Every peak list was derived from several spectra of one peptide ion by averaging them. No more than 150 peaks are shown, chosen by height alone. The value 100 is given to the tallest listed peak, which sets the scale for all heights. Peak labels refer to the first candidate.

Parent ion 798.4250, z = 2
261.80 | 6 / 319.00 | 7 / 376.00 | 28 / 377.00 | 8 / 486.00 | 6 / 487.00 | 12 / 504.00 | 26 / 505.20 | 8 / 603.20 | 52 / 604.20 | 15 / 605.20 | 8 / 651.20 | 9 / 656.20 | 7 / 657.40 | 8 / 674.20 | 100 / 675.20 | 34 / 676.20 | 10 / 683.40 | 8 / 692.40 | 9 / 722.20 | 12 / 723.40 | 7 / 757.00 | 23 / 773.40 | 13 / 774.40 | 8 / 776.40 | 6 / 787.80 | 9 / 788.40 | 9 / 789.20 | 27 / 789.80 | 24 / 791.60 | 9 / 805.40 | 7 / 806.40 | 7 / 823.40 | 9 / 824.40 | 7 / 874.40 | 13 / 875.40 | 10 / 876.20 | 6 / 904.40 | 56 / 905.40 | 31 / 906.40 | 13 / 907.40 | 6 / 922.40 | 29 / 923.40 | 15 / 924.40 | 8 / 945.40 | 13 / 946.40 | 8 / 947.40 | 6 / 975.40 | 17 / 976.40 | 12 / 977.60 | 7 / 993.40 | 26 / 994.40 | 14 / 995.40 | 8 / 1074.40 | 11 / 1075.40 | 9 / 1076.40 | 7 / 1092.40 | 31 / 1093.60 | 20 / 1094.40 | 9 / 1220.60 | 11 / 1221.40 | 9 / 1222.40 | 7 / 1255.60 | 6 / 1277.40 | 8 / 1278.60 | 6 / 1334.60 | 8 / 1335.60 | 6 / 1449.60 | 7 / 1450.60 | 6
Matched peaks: 319.00 = y3 | 376.00 = y4 | 603.20 = y6 | 674.20 = y7 | 773.40 = y8 | 874.40 = y9 | 945.40 = y10 | 1092.40 = y11 | 1255.60 = y12 | 692.40 = y13^2 | 651.20 = b5 | 722.20 = b6 | 823.40 = b7 | 922.40 = b8 | 993.40 = b9 | 1220.60 = b11 | 1334.60 = b13 | 1449.60 = b14 | 656.20 = y7-18 | 805.40 = b7-18 | 806.40 = b7-17 | 904.40 = b8-18 | 975.40 = b9-18 | 487.00 = y5-17 or b4-17 | 504.00 = y5 or b4 | 1074.40 = y11-18 or b10-18 | 789.20 = precursor-18^2 | 377.00 = y4 M+1 | 604.20 = y6 M+1 | 675.20 = y7 M+1 | 774.40 = y8 M+1 | 905.40 = b8-18 M+1 | 923.40 = b8 M+1 | 946.40 = y10 M+1 | 994.40 = b9 M+1 | 1093.60 = y11 M+1 | 1221.40 = b11 M+1 | 1335.60 = b13 M+1 | 1450.60 = b14 M+1
Possible identities:
* VIQYFATVAVQGGDK 99%
Calculated mass: 1594.8355 Da
Backbone bonds with an ion: 12 of 14

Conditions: The biological source of the sample is Danio rerio. Note that fragmentation was by CID. MS2 resolution: low (0.5 m/z tolerance).